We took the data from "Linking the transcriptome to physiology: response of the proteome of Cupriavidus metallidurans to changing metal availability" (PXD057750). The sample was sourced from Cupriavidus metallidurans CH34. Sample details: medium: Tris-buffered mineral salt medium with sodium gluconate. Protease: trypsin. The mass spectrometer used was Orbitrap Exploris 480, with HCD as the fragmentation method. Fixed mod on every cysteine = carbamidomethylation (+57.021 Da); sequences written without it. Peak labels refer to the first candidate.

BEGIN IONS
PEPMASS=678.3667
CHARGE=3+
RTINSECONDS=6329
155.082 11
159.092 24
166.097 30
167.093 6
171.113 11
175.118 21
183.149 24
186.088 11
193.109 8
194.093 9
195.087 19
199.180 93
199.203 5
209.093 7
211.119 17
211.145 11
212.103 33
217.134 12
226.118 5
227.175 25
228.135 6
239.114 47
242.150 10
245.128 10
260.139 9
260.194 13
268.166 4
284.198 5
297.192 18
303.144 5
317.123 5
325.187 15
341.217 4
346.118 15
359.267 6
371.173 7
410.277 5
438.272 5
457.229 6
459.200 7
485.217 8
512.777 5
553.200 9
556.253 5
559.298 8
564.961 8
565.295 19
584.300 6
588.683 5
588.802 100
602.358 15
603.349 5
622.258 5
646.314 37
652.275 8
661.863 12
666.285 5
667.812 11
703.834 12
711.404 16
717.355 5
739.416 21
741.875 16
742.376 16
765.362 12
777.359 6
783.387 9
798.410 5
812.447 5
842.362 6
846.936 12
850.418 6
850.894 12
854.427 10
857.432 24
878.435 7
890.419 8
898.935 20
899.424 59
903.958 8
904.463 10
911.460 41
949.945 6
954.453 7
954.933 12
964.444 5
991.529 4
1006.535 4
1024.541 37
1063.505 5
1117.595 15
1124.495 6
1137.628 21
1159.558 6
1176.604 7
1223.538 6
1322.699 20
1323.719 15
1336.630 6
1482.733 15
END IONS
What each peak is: 199.180 = a2 | 212.103 = internal GGP | 227.175 = b2 | 228.135 = internal LGG | 260.194 = y2 | 268.166 = internal GPL | 284.198 = b3 | 325.187 = internal LGGP | 341.217 = b4 | 346.118 = internal CGQ | 359.267 = y3 | 371.173 = internal PLC | 410.277 = a5 | 438.272 = b5 | 459.200 = internal LCGQ | 512.777 = y10++ | 556.253 = internal PLCGQ | 602.358 = y6 | 661.863 = y13++ | 739.416 = y7 | 741.875 = y14++ | 742.376 = y14++ 13C | 798.410 = y15++ | 846.936 = y16++ | 854.427 = y8 | 878.435 = b18-H2O++ | 903.958 = y18++ | 904.463 = y18++ 13C | 911.460 = y9 | 991.529 = b10-H2O | 1006.535 = y10-H2O | 1024.541 = y10 | 1137.628 = y11 | 1322.699 = y13 | 1482.733 = y14
Match: ILGGPLCGQILGDHGADVLK
Confidence in the match: 99%
Chemical formula: C89H149N25O27S
Precursor error: +0.4 ppm
Source protein: L-carnitine dehydratase/bile acid-inducible protein F (Rmet_5895, Q1LAS2)
Protein's organism: Cupriavidus metallidurans
Neutral mass: 2032.078 Da